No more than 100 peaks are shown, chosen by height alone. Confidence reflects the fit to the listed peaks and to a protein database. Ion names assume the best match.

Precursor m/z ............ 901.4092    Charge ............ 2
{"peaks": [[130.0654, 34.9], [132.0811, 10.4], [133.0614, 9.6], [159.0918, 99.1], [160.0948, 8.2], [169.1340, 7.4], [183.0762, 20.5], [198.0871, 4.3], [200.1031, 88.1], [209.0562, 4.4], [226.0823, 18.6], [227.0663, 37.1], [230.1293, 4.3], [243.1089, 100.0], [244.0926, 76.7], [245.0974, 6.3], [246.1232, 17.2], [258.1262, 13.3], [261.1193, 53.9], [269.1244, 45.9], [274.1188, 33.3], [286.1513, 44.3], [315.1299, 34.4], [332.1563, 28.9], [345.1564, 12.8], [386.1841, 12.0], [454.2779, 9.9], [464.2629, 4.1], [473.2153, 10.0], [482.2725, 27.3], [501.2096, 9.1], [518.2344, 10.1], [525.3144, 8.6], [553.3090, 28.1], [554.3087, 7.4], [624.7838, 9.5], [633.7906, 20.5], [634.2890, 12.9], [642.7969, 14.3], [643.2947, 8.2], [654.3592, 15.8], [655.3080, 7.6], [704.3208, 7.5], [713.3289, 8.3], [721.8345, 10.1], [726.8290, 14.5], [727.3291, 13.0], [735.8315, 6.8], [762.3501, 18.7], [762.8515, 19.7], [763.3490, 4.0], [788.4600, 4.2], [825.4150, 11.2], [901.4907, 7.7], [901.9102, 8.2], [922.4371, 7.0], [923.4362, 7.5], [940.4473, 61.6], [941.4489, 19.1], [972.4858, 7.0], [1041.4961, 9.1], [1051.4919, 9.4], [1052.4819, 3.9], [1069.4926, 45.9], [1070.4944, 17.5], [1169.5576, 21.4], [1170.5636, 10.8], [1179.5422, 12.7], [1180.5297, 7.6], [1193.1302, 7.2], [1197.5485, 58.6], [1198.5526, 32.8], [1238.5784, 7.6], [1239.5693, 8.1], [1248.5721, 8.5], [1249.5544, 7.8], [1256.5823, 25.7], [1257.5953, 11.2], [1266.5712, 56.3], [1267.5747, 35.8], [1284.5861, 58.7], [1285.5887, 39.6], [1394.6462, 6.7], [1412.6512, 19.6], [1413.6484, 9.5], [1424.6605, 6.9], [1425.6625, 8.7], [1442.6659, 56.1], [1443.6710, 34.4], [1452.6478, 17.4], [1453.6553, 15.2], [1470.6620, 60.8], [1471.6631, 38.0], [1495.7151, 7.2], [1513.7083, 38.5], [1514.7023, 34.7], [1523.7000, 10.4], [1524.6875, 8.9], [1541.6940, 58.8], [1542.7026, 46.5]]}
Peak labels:
133.0614 y1
261.1193 y2
332.1563 y3
518.2344 y4
286.1513 b2
482.2725 b4
553.3090 b5
654.3592 b6
825.4150 b8
940.4473 b9
1069.4926 b10
1197.5485 b11
1284.5861 b12
642.7969 b12^2
1470.6620 b13
735.8315 b13^2
1541.6940 b14
243.1089 y2-H2O
244.0926 y2-NH3
315.1299 y3-NH3
501.2096 y4-NH3
269.1244 b2-NH3
464.2629 b4-H2O
922.4371 b9-H2O
1051.4919 b10-H2O
1179.5422 b11-H2O
1180.5297 b11-NH3
1266.5712 b12-H2O
633.7906 b12-H2O^2
1452.6478 b13-H2O
726.8290 b13-H2O^2
1523.7000 b14-H2O
762.3501 b14-H2O^2
454.2779 a4
525.3144 a5
1041.4961 a10
1169.5576 a11
1256.5823 a12
1442.6659 a13
1513.7083 a14
200.1031 int(AQ)
246.1232 int(SW-CO)
274.1188 int(SW)
345.1564 int(SWA)
386.1841 int(WAQ)
473.2153 int(QSWA)
159.0918 W immonium
160.0948 W immonium M+1
245.0974 y2-NH3 M+1
554.3087 b5 M+1
634.2890 b12-H2O^2 M+1
643.2947 b12^2 M+1
727.3291 b13-H2O^2 M+1
762.8515 b14-H2O^2 M+1
763.3490 b14-H2O^2 M+2
923.4362 b9-H2O M+1
941.4489 b9 M+1
1070.4944 b10 M+1
1170.5636 a11 M+1
1198.5526 b11 M+1
1257.5953 a12 M+1
1267.5747 b12-H2O M+1
1285.5887 b12 M+1
1443.6710 a13 M+1
1453.6553 b13-H2O M+1
1471.6631 b13 M+1
1514.7023 a14 M+1
1542.7026 b14 M+1
Best match: ERPVATGNDEQSWAQN
Estimated confidence: 99%
Alternative assignments: n/a
PTMs: none; Bonds covered: 12 of 15; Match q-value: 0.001; Precursor neutral mass: 1800.804 Da; Cleavage: one end was not made by the enzyme; Order taken from the database: E1-R2, P3-V4, G7-N8

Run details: Digestion protease: trypsin. Acquisition was done on Q Exactive.